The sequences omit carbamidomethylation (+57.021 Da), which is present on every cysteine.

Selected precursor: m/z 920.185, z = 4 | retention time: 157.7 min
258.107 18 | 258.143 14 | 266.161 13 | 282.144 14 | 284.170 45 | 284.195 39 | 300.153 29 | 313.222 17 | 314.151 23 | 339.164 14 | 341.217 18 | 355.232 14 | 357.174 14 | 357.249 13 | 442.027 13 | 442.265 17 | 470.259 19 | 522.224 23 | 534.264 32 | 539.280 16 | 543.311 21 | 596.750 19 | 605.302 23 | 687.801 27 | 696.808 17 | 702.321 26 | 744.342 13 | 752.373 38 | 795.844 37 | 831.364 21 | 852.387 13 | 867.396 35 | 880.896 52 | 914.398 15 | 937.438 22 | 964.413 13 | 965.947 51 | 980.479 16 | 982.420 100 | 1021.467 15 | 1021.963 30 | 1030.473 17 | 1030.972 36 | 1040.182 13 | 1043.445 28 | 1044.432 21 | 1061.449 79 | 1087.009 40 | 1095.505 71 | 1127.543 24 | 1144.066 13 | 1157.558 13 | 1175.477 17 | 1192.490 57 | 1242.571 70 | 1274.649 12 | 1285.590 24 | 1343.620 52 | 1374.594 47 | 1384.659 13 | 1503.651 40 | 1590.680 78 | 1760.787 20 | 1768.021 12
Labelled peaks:
y2	284.170
y4	534.264
y5	605.302
y6	752.373
y7	867.396
y8	982.420
y9	1095.505
y10	1242.571
y11	1343.620
y12	1503.651
y13	1590.680
y13^2+	795.844
y14^2+	852.387
y15	1760.787
y15^2+	880.896
y16^2+	937.438
y17^2+	965.947
y18^2+	1030.473
y19^2+	1087.009
b7	702.321
b8	831.364
b10	1061.449
b11	1192.490
y2-18	266.161
y8-18	964.413
y18-18^2+	1021.467
y18-17^2+	1021.963
b9-18	914.398
b10-18	1043.445
b10-17	1044.432
b13-18	1374.594
internal-GLS	258.143
internal-LEG-18	282.144
internal-LGL	284.195
internal-LEG	300.153
internal-GLGL	341.217
internal-EGLG	357.174
y18^2+ isotope	1030.972
Proposed sequence: VNGSCALETEMLSLLEGLGLSCTFIDDFASYHK
Confidence: 99%
Modified residues: only the fixed ones
Elemental formula: C160H249N39O54S3
Monoisotopic mass: 3676.7099 Da
Intensity explained: 76%
Backbone bonds with an ion: 21 of 32
Protein: protein-arginine deiminase (PADI1, A0A671YIK1)
Taxon: Sparus aurata

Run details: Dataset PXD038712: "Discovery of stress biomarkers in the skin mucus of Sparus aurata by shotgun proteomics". organism=Sparus aurata. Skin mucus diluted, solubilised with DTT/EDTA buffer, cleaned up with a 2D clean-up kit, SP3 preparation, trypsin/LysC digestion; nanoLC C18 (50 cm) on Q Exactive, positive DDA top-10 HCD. The sample: material: skin mucus; treatment: hypoxia. Enzyme: trypsin. Instrument | Q Exactive.